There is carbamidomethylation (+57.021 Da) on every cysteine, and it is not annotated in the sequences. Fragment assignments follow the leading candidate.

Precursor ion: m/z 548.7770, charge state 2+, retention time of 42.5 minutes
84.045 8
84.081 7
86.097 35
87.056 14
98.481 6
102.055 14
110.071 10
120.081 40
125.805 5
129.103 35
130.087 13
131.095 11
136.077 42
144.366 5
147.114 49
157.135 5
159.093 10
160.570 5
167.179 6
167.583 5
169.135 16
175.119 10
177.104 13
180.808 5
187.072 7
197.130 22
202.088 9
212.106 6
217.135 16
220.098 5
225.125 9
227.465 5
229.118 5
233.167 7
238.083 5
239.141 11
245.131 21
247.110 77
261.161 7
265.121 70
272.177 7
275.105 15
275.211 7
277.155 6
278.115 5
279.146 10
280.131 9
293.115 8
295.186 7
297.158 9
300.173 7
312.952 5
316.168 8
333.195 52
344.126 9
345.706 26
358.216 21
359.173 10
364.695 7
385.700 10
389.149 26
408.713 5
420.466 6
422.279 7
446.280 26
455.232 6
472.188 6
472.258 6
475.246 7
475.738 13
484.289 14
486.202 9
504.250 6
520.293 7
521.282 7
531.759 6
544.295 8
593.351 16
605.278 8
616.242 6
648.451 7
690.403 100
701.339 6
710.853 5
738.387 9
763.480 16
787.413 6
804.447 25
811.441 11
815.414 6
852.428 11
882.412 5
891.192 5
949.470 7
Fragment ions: [(84.045, "imm(E-H2O)"), (84.081, "imm(K-NH3)"), (86.097, "imm(L/I)"), (87.056, "imm(N)"), (102.055, "a1"), (120.081, "imm(F)"), (129.103, "y1-H2O"), (130.087, "y1-NH3"), (136.077, "imm(Y)"), (147.114, "y1"), (159.093, "imm(W)"), (212.106, "int. NP"), (217.135, "int. PF-CO"), (233.167, "int. FL-CO"), (245.131, "int. PF"), (261.161, "int. FL"), (265.121, "a2"), (272.177, "int. LW-CO"), (275.105, "b2-H2O"), (278.115, "int. YN"), (293.115, "b2"), (300.173, "int. LW"), (316.168, "y2-NH3"), (333.195, "y2"), (345.706, "y5^2+"), (358.216, "int. PFL"), (359.173, "int. NPF"), (389.149, "b3-H2O"), (446.280, "y3"), (472.258, "int. NPFL"), (486.202, "b4-H2O"), (544.295, "int. PFLW"), (593.351, "y4"), (690.403, "y5"), (787.413, "y6-NH3"), (804.447, "y6")]
Ranked matches:
1) EYNPFLWK (99%)
Elemental formula: C55H73N11O13; Monoisotopic mass: 1095.5389 Da; Cleavages seen: 6 of 7; Precursor neutral mass: 1095.539 Da; Residues the ladder does not order: E1-Y2

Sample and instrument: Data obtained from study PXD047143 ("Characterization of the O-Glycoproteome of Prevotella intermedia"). In terms of species, the sample is from Prevotella intermedia ATCC 25611 = DSM 20706. Sample conditions: strain: ATCC 25611. Protein cleavage by trypsin. The experiment used Orbitrap Fusion Lumos as its mass spectrometer.